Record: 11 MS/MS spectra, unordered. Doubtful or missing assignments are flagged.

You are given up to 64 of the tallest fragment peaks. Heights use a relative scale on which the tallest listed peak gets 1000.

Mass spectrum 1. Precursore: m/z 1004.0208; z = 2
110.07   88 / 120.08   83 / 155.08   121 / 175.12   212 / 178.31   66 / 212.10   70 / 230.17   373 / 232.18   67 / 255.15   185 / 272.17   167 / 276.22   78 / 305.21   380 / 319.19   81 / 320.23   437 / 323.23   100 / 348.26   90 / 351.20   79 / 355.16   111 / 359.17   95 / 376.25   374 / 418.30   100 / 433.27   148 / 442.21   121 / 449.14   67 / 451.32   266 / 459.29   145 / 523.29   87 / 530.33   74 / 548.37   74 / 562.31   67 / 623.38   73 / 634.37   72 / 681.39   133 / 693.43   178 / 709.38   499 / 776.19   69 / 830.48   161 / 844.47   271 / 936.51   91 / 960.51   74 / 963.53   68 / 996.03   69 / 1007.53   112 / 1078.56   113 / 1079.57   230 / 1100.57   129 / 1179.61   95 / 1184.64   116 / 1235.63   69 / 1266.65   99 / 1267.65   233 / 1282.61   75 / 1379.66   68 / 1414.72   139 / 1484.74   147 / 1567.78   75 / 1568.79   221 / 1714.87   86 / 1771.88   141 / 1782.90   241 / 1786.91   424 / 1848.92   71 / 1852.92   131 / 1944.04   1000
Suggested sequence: (tmtpro)-AM(ox)AFSTAYPGGFTIPR (99%)
Cleavages seen: 9 of 15
Organism: Mus musculus
Residues the ladder does not order: A3-F4, P9-I14
Ion assignments: {"175.12": "y1", "272.17": "y2", "844.47": "y8", "1007.53": "y9", "1078.56": "y10", "1179.61": "y11", "1266.65": "y12", "1484.74": "y14", "376.25": "b1", "523.29": "b2", "255.15": "y2-NH3", "1567.78": "y15-CH4SO", "459.29": "b2-CH4SO", "530.33": "b3-CH4SO", "936.51": "b7-CH4SO", "348.26": "a1", "120.08": "immonium F", "305.21": "intact tag"}

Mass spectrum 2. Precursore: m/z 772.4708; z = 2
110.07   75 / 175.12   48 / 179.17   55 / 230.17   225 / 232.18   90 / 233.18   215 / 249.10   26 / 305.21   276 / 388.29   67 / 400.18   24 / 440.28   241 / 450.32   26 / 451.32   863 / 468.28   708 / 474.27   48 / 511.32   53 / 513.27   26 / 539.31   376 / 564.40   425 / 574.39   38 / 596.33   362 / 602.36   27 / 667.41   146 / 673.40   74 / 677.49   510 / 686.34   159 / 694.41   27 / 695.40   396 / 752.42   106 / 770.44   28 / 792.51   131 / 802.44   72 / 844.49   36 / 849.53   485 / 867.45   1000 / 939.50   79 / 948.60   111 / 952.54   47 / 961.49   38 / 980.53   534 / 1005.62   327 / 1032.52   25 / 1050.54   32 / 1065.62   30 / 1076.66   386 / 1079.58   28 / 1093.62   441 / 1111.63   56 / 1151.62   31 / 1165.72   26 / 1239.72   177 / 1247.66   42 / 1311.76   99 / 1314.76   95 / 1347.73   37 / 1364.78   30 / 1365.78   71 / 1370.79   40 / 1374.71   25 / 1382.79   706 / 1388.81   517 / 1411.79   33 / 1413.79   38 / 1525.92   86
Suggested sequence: (tmtpro)-GVTW(kyn)DIIK(tmtpro) (85%); or another sequence or form (15%)
Cleavages seen: 4 of 7
Organism: Mus musculus
Residues the ladder does not order: G1-W4
Ion assignments: {"451.32": "y1", "564.40": "y2", "677.49": "y3", "792.51": "y4", "752.42": "b4", "867.45": "b5", "980.53": "b6", "1093.62": "b7", "1065.62": "y6-H2O", "952.54": "a6", "305.21": "intact tag"}

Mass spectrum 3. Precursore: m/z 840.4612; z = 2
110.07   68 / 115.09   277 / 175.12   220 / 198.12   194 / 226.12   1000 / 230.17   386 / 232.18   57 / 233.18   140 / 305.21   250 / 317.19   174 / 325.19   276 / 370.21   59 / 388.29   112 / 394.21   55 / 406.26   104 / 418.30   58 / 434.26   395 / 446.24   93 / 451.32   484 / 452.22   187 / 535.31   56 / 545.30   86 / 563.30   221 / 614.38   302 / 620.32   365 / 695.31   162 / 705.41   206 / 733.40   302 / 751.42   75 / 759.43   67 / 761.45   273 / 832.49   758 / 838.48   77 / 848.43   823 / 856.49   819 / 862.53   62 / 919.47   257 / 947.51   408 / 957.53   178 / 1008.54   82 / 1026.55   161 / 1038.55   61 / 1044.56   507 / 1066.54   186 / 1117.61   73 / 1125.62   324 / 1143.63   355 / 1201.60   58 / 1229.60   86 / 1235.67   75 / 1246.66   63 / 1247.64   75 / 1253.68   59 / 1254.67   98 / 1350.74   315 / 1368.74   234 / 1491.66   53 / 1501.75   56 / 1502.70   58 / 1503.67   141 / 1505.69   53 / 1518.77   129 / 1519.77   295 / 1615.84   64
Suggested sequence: (tmtpro)-EEGLN(deam)AFYK(tmtpro) (99%)
Cleavages seen: 8 of 8
Organism: Mus musculus
Residues the ladder does not order: none
Ion assignments: {"451.32": "y1", "614.38": "y2", "761.45": "y3", "832.49": "y4", "947.51": "y5", "1246.66": "y8", "434.26": "b1", "563.30": "b2", "620.32": "b3", "733.40": "b4", "848.43": "b5", "919.47": "b6", "1066.54": "b7", "1229.60": "b8", "406.26": "a1", "535.31": "a2", "705.41": "a4", "1038.55": "a7", "1201.60": "a8", "305.21": "intact tag"}

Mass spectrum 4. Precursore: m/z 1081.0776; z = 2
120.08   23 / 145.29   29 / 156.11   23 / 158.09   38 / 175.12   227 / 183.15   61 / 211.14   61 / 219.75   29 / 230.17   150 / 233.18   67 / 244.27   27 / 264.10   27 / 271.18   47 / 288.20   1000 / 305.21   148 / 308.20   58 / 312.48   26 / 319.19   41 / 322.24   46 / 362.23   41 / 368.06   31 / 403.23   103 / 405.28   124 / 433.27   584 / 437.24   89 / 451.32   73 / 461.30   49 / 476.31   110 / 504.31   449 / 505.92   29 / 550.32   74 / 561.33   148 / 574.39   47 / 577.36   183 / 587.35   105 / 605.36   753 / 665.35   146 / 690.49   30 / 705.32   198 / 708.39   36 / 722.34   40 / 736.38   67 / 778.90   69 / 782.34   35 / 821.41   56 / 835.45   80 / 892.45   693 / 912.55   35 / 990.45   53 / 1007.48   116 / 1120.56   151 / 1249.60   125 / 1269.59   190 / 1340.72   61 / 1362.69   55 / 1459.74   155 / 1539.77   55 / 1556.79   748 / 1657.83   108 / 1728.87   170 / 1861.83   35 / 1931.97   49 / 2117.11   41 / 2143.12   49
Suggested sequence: (tmtpro)-QATPPIELDAVW(kyn)EDIR (90%)
Cleavages seen: 14 of 15
Organism: Mus musculus
Residues the ladder does not order: W12-E13
Ion assignments: {"175.12": "y1", "288.20": "y2", "403.23": "y3", "722.34": "y5", "821.41": "y6", "892.45": "y7", "1007.48": "y8", "1120.56": "y9", "1249.60": "y10", "1362.69": "y11", "1459.74": "y12", "1556.79": "y13", "778.90": "y13²⁺", "1657.83": "y14", "1728.87": "y15", "433.27": "b1", "504.31": "b2", "605.36": "b3", "912.55": "b6", "1340.72": "b10", "158.09": "y1-NH3", "271.18": "y2-NH3", "705.32": "y5-NH3", "990.45": "y8-NH3", "1539.77": "y13-NH3", "587.35": "b3-H2O", "405.28": "a1", "476.31": "a2", "577.36": "a3", "183.15": "internal PI-CO", "211.14": "internal PI", "308.20": "internal PPI", "437.24": "internal PPIE", "550.32": "internal PPIEL", "665.35": "internal PPIELD", "305.21": "intact tag"}

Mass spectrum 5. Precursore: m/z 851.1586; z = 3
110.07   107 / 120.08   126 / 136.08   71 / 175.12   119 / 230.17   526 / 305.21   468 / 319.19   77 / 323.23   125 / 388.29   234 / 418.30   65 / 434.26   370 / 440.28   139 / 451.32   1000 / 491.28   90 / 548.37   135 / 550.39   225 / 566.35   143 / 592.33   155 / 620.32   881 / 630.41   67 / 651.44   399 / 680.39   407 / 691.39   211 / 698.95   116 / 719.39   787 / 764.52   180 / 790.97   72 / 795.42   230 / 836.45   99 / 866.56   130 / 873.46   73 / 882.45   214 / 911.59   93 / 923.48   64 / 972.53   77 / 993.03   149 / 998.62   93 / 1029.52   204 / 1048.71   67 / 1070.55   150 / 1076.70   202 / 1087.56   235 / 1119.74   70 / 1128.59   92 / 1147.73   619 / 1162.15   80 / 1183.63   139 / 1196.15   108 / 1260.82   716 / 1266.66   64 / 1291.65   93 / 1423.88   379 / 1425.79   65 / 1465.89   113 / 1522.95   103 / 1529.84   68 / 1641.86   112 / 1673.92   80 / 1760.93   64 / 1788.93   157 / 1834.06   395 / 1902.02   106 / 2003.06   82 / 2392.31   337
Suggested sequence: (tmtpro)-EK(tmtpro)PLALYVFSN(deam)NDK(tmtpro) (98%)
Cleavages seen: 12 of 13
Organism: Mus musculus
Residues the ladder does not order: P3-L4
Ion assignments: {"451.32": "y1", "566.35": "y2", "680.39": "y3", "795.42": "y4", "882.45": "y5", "1029.52": "y6", "1128.59": "y7", "1291.65": "y8", "434.26": "b1", "866.56": "b2", "1076.70": "b4", "1147.73": "b5", "1260.82": "b6", "1423.88": "b7", "1522.95": "b8", "1048.71": "a4", "1119.74": "a5", "120.08": "immonium F", "136.08": "immonium Y", "305.21": "intact tag"}

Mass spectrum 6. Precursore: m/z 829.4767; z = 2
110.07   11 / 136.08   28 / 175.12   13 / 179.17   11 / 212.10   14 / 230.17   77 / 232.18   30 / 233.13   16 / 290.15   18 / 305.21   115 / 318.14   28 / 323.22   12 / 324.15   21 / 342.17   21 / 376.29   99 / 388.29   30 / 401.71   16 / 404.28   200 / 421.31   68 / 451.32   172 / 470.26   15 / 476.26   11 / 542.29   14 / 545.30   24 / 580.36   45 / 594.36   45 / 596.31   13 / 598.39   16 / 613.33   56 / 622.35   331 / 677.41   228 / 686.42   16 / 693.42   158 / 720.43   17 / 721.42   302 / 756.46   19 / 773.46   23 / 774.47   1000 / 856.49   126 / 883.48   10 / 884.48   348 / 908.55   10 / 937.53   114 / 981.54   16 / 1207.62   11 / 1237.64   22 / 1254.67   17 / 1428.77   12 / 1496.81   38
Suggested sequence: (tmtpro)-VW(diox)VYPPEK(tmtpro) (90%)
Cleavages seen: 7 of 7
Residues the ladder does not order: none
Ion assignments: {"451.32": "y1", "580.36": "y2", "677.41": "y3", "774.47": "y4", "937.53": "y5", "1254.67": "y7", "404.28": "b1", "622.35": "b2", "721.42": "b3", "884.48": "b4", "981.54": "b5", "1207.62": "b7", "756.46": "y4-H2O", "1237.64": "y7-NH3", "376.29": "a1", "594.36": "a2", "693.42": "a3", "856.49": "a4", "290.15": "internal W(diox)V-CO", "318.14": "internal W(diox)V", "324.15": "internal PPE", "136.08": "immonium Y", "305.21": "intact tag"}

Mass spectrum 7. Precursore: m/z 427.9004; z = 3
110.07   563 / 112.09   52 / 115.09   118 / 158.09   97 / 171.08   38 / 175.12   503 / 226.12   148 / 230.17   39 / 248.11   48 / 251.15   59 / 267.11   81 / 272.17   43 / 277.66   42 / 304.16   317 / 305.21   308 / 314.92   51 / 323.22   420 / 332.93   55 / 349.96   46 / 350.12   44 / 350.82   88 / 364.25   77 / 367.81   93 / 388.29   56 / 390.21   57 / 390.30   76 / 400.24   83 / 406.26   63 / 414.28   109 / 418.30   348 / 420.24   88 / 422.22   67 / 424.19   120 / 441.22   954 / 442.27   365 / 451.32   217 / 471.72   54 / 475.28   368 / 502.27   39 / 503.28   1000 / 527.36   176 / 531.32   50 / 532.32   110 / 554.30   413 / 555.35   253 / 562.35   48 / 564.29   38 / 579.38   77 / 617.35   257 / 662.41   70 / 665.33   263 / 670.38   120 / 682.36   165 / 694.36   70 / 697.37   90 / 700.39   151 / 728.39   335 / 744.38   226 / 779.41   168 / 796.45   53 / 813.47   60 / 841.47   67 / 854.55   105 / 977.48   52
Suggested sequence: (tmtpro)-E(-h2o)SPQLHER (50%); or (tmtpro)-ES(-h2o)PQLHER (40%)
These differ only in where the modification sits.
Organism: Mus musculus
Ion assignments, assuming the first: {"175.12": "y1", "304.16": "y2", "441.22": "y3", "554.30": "y4", "277.66": "y4²⁺", "682.36": "y5", "779.41": "y6", "390.21": "y6²⁺", "503.28": "b2", "728.39": "b4", "841.47": "b5", "158.09": "y1-NH3", "424.19": "y3-NH3", "665.33": "y5-NH3", "475.28": "a2", "700.39": "a4", "813.47": "a5", "422.22": "precursor-NH3³⁺", "226.12": "internal PQ", "251.15": "internal LH", "267.11": "internal HE", "110.07": "immonium H", "112.09": "immonium R-NH3", "305.21": "intact tag"}

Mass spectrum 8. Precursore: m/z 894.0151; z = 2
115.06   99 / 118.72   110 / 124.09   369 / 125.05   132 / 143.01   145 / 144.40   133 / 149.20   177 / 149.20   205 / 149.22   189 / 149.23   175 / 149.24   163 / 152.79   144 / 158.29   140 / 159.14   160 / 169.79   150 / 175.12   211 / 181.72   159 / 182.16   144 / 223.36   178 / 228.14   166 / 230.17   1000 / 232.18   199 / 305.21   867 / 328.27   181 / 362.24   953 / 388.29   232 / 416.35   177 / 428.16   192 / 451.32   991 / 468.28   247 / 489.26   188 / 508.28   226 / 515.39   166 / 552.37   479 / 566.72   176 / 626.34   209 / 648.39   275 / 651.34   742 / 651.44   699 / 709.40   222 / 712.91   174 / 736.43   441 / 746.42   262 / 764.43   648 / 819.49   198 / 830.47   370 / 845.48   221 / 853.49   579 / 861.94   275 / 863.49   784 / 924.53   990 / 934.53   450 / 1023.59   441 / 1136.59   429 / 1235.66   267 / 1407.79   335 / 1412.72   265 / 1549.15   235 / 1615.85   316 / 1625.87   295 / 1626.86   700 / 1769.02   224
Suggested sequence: (tmtpro)-GW(ox)SIVASDVTK(tmtpro) (75%); or another sequence or form (25%)
Ion assignments: {"451.32": "y1", "552.37": "y2", "651.44": "y3", "853.49": "y5", "924.53": "y6", "1023.59": "y7", "362.24": "b1", "651.34": "b3", "764.43": "b4", "863.49": "b5", "934.53": "b6", "1136.59": "b8", "1235.66": "b9", "1407.79": "y10-H2O", "746.42": "b4-H2O", "845.48": "b5-H2O", "736.43": "a4", "305.21": "intact tag"}

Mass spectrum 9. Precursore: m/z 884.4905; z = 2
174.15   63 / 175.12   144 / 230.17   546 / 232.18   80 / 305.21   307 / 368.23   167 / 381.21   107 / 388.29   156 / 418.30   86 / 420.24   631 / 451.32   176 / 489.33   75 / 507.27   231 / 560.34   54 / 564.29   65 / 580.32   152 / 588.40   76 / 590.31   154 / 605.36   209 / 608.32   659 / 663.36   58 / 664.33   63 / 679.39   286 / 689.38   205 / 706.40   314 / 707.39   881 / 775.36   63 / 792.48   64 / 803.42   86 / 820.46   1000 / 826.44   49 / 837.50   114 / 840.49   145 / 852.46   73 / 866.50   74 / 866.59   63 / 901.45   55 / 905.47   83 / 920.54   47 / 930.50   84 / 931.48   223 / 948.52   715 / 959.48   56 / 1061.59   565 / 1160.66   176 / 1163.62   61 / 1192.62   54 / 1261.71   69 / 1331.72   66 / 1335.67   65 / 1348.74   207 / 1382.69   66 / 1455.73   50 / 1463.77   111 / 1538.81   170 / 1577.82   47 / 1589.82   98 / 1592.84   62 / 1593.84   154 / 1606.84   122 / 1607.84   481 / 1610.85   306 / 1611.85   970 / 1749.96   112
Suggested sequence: (tmtpro)-DSTVLQNTD(-h2o)GK(tmtpro) (90%)
Cleavages seen: 7 of 10
Organism: Mus musculus
Residues the ladder does not order: L5-N7, D9-G10
Ion assignments: {"451.32": "y1", "605.36": "y3", "706.40": "y4", "1061.59": "y7", "1160.66": "y8", "1261.71": "y9", "1348.74": "y10", "420.24": "b1", "507.27": "b2", "608.32": "b3", "707.39": "b4", "1163.62": "b8", "803.42": "y5-NH3", "930.50": "y6-H2O", "931.48": "y6-NH3", "1331.72": "y10-NH3", "590.31": "b3-H2O", "689.38": "b4-H2O", "580.32": "a3", "679.39": "a4", "305.21": "intact tag"}

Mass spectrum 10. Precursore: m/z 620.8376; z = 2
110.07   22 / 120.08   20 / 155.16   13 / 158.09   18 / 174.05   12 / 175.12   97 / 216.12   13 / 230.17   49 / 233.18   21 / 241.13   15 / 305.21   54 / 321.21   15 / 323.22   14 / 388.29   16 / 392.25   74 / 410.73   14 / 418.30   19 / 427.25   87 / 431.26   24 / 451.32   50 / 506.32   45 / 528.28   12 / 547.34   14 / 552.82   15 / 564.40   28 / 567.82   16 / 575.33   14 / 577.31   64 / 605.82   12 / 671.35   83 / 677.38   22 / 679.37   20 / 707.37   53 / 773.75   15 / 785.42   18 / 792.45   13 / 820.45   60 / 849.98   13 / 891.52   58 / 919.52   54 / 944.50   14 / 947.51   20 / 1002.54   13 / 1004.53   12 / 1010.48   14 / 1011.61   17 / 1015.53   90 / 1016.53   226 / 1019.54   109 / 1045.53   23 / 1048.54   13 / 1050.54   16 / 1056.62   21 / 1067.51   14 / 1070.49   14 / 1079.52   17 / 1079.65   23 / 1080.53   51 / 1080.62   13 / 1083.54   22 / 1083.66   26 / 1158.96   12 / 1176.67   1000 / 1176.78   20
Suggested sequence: (tmtpro)-SPW(diox)LVM(ox)R (40%); or another sequence or form (60%)
Ion assignments: {"175.12": "y1", "392.25": "b1", "707.37": "b3", "820.45": "b4", "919.52": "b5", "158.09": "y1-NH3", "785.42": "y6-CH4SO", "1048.54": "b6-H2O", "679.37": "a3", "792.45": "a4", "891.52": "a5", "305.21": "intact tag"}

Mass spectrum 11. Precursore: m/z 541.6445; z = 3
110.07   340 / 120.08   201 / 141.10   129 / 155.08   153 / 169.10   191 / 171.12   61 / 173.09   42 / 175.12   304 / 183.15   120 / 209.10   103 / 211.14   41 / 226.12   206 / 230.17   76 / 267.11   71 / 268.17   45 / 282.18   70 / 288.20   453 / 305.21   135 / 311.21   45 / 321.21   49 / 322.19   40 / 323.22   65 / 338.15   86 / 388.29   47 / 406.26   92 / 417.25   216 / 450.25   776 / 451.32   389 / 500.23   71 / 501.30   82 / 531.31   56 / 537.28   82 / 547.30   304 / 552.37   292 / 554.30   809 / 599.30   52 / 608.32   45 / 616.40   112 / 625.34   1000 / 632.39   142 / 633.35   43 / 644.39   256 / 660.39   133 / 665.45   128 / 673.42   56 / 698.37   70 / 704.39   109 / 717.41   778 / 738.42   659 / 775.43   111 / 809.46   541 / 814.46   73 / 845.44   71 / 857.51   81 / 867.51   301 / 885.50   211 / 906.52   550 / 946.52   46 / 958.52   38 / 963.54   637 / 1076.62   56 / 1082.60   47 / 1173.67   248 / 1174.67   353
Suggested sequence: unidentified

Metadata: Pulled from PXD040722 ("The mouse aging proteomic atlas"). Sample species: Mus musculus. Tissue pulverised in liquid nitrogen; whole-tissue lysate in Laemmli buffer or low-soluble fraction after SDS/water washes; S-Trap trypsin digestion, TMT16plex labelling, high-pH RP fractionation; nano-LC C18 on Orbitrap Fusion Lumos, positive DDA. Peptides were generated by digestion with trypsin. The peptides were measured on Orbitrap Fusion Lumos.